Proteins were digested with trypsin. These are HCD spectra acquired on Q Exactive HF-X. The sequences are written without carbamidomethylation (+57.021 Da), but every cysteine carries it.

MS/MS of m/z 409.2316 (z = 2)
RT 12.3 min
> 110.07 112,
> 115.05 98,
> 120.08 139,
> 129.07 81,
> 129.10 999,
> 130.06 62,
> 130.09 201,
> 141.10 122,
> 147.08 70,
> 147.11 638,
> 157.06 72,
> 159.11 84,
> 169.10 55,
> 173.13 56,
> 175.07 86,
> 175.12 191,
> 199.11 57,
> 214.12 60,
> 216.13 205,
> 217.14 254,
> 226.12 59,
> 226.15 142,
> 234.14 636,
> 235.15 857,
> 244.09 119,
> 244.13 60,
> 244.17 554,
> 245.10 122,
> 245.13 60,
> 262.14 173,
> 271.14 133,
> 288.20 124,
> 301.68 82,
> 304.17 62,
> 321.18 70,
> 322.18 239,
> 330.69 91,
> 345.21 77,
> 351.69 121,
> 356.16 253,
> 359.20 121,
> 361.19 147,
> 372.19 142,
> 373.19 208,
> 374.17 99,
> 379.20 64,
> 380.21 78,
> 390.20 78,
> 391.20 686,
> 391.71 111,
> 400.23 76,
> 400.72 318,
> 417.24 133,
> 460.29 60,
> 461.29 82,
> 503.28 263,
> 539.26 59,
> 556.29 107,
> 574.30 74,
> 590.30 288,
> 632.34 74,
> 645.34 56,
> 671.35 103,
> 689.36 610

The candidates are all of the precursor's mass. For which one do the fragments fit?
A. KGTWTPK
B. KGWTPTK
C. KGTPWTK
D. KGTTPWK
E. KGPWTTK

Option A.

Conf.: firm, 99%
Peak assignments: {"y1-H2O+": 129.10, "y1-NH3+": 130.09, "y1+": 147.11, "b2-NH3+": 169.10, "y2-H2O+": 226.15, "y2+": 244.17, "y3+": 345.21, "parent-H2O++": 400.23, "parent-NH3++": 400.72, "b5-H2O+": 556.29, "b5+": 574.30, "y5+": 632.34, "b6+": 671.35, "y6+": 689.36}